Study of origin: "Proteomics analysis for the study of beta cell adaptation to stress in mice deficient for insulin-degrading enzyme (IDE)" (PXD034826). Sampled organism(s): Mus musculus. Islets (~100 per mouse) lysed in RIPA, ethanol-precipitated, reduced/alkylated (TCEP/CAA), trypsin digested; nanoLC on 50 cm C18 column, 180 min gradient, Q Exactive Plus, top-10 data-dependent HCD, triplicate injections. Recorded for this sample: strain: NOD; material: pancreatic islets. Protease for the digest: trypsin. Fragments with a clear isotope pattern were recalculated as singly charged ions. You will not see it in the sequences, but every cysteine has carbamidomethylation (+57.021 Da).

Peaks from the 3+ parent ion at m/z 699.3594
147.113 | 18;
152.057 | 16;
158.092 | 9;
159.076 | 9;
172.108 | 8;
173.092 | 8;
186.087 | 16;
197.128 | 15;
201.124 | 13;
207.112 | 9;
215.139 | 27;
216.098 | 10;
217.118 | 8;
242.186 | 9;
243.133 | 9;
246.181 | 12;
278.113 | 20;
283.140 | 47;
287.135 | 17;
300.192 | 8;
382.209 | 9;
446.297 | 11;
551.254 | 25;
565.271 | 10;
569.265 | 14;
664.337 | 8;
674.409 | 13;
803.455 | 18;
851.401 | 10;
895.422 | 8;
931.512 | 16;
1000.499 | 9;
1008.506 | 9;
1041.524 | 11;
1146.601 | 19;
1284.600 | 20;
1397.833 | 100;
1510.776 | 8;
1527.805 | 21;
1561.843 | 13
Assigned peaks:
147.113 y_1+
246.181 y_2+
446.297 y_4+
674.409 y_6+
803.455 y_7+
931.512 y_8+
1146.601 y_10+
1527.805 y_14+
186.087 b_3+
287.135 b_4+
569.265 b_7+
851.401 b_10+
215.139 y_4-NH3++
1510.776 y_14-NH3+
551.254 b_7-H2O+
158.092 a_3+
283.140 int. PGQ
300.192 int. TVV
382.209 int. PGQV
565.271 int. PGQPGQ
Call: GAGTPGQPGQVSQQELDTVVK, probability 99%
Mods: none | Elemental formula: C88H146N26O33 | Theoretical neutral mass: 2095.0546 Da | Mass error: +0.9 ppm | Share of listed intensity explained: 51% | Bonds covered: 11 of 20 | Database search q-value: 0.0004 | Source protein: Protein ERGIC-53 (Lman1, Q9D0F3) | Measured neutral mass: 2095.056 Da | Order not shown by the fragments: G1-G3, P5-Q7, P8-Q10, S12-Q13, L16-D17, T18-V19